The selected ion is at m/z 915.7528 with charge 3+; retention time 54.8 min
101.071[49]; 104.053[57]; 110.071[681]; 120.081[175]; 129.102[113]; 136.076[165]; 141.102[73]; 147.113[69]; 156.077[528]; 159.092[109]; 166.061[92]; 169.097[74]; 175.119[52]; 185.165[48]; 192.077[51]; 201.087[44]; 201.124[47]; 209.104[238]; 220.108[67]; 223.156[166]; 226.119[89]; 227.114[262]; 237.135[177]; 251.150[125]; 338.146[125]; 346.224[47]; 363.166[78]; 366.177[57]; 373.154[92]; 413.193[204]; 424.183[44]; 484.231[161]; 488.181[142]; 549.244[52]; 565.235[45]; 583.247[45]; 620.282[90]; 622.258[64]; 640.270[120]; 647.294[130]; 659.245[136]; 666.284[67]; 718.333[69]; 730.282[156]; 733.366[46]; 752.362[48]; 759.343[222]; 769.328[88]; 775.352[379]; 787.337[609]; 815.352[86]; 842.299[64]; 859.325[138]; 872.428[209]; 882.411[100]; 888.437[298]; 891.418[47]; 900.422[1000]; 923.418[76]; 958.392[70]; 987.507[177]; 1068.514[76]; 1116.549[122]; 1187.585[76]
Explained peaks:
- imm(M), 104.053
- imm(H), 110.071
- imm(F), 120.081
- imm(Y), 136.076
- int(PA-CO), 141.102
- y1, 156.077
- imm(W), 159.092
- int(PA), 169.097
- int(AE), 201.087
- b2, 209.104
- int(PAG), 226.119
- y2, 227.114
- b3, 338.146
- int(GAYA), 363.166
- int(PAGM[Oxidation]), 373.154
- y3, 413.193
- y4, 484.231
- int(PAGM[Oxidation]D), 488.181
- b6-H2O, 565.235
- b6, 583.247
- b7-H2O, 622.258
- b7, 640.270
- y5, 647.294
- y6, 718.333
- a8, 759.343
- b8-H2O, 769.328
- y7, 775.352
- b8, 787.337
- b17++, 815.352
- a9, 872.428
- b9-H2O, 882.411
- y8, 888.437
- y18-CH4SO++, 891.418
- b9, 900.422
- y18++, 923.418
- y9, 987.507
- b11, 1068.514
- y10, 1116.549
- y11, 1187.585
Top candidate: AHEGSTGFIPAGM[Oxidation]DGNAEVIGAYAWAH (confidence 0.99)
Mods: oxidation on M13; Molecular formula: C121H173N33O39S; Calculated monoisotopic mass: 2744.2289 Da; Error: +2.8 ppm; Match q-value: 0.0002; Termini: one end was not made by the enzyme; Order taken from the database: A1-H2, G4-T6, P10-A11, G12-N16

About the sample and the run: The enzyme used for digestion was trypsin. Ion dissociation was performed by HCD.